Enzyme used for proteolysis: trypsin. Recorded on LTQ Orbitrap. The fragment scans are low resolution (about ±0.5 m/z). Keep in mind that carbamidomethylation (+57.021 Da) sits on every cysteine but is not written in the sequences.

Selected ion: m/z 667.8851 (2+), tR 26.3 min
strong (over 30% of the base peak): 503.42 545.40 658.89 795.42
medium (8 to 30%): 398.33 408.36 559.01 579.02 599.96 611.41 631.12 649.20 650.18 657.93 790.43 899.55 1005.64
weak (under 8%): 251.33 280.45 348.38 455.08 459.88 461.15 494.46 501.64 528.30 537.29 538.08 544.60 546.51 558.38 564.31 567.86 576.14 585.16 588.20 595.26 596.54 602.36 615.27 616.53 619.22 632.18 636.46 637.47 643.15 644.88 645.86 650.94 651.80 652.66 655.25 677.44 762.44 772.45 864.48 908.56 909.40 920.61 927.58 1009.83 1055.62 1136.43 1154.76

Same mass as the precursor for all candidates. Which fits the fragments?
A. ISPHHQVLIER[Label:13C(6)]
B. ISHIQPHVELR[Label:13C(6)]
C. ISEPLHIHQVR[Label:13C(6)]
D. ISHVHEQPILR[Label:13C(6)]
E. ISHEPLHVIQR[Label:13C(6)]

Selected: C, ISEPLHIHQVR[Label:13C(6)].

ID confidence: 0.99
What each peak is:
| m/z | ion |
|---|---|
| 398.33 | y6(2+) |
| 408.36 | y3 |
| 503.42 | y8(2+) |
| 545.40 | y4 |
| 546.51 | y4 M+1 |
| 559.01 | y9-H2O(2+) |
| 567.86 | y9(2+) |
| 611.41 | y10(2+) |
| 658.89 | precursor-H2O(2+) |
| 677.44 | b6 |
| 772.45 | b7-H2O |
| 790.43 | b7 |
| 795.42 | y6 |
| 899.55 | a8 |
| 908.56 | y7 |
| 909.40 | y7 M+1 |
| 927.58 | b8 |
| 1005.64 | y8 |
| 1055.62 | b9 |
| 1154.76 | b10 |